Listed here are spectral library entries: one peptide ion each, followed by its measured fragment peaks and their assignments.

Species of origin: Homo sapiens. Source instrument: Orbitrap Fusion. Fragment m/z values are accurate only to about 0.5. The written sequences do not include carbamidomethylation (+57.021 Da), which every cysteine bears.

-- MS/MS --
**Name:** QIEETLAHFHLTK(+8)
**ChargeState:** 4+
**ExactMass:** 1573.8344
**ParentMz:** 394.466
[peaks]
197.16: 10000
137.11: 6787 [y1-H2O]
196.15: 6021
285.13: 4297
209.12: 3542
256.12: 3279 [y2]
155.10: 3274 [y1]
187.10: 3191
224.09: 2852 [b2-H2O]
653.35: 2839 [y5]
353.18: 2484 [b3-H2O]
398.23: 2339
431.27: 2290 [y7++]
404.21: 2045
251.15: 2015
214.13: 1923 [a2]
257.10: 1864
506.31: 1825 [y4]
422.19: 1693
543.35: 1692
356.12: 1672
369.23: 1588 [y3]
482.22: 1567 [b4-H2O]
215.10: 1561
169.13: 1552
181.11: 1545
225.12: 1530
223.16: 1519
192.09: 1355
195.12: 1345
354.17: 1292
241.06: 1248
238.17: 1230 [y2-H2O]
465.21: 1204
166.06: 1169
198.15: 1168
185.07: 1135 [y3++]
790.38: 1133 [y6]
472.29: 1119
320.77: 1075
493.18: 1075
213.09: 1065
565.23: 1056
231.13: 1055
426.19: 983
167.07: 961
654.38: 955 [y5 M+1]
286.17: 942
488.32: 897
136.10: 879
141.13: 873
268.15: 848
386.89: 846
483.22: 823
578.30: 806
635.36: 805 [y5-H2O]
140.08: 792
342.14: 762
507.24: 759 [y4 M+1]
322.17: 747
409.33: 746
861.48: 743 [y7]
606.24: 732
535.29: 691 [b9++]
352.19: 689 [y3-NH3]
269.21: 684
157.07: 683
399.19: 676
259.08: 673
325.31: 657
370.21: 627
707.29: 622
499.23: 620
296.28: 613
689.32: 591
188.15: 586
607.23: 583
318.67: 577
618.34: 574
396.94: 541
636.38: 540
405.16: 517
450.15: 515
327.32: 513
351.26: 513 [y3-H2O]
583.22: 511 [b5-H2O]
316.17: 510
326.18: 507
324.06: 499
566.13: 497
640.40: 496
380.21: 496
290.20: 489
252.10: 481
334.26: 475
258.07: 468
156.08: 463
242.14: 458
360.21: 449
304.30: 448
Match confidence: firm, 99%